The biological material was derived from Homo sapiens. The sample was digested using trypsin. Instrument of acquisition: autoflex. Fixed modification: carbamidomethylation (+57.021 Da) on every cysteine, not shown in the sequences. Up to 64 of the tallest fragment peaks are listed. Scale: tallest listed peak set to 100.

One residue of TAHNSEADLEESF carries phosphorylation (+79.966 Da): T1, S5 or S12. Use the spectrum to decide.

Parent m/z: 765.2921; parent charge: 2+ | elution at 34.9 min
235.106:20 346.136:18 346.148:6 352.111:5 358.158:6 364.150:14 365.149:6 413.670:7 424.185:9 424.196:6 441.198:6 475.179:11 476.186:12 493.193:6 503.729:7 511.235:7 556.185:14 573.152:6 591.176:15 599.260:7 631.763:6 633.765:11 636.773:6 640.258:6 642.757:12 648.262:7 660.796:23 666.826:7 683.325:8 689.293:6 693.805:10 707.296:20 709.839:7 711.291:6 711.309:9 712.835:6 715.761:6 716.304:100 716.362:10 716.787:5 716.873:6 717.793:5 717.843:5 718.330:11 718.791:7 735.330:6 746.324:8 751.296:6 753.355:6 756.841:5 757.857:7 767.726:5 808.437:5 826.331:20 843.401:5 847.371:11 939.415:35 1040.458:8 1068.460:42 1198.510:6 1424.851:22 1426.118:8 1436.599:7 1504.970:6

S12 fits b8+ at 826.331, b9+ at 939.415 and b10+ at 1068.460; the alternative, S5, fails to. Localization to S12 is in line with b8+ at 826.331, b9+ at 939.415 and b10+ at 1068.460; localization to T1 is not. The modification is placed on S12, which gives TAHNSEADLEES[Phospho]F.

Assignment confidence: very high
Assigned peaks: 591.176 is y4+ | 424.196 is b4+ | 511.235 is b5+ | 640.258 is b6+ | 711.309 is b7+ | 826.331 is b8+ | 413.670 is b8++ | 939.415 is b9+ | 1068.460 is b10+ | 599.260 is b11++ | 235.106 is y2-H3PO4+ | 364.150 is y3-H3PO4+ | 493.193 is y4-H3PO4+ | 573.152 is y4-H2O+ | 633.765 is b12-H3PO4++ | 716.304 is p-H3PO4++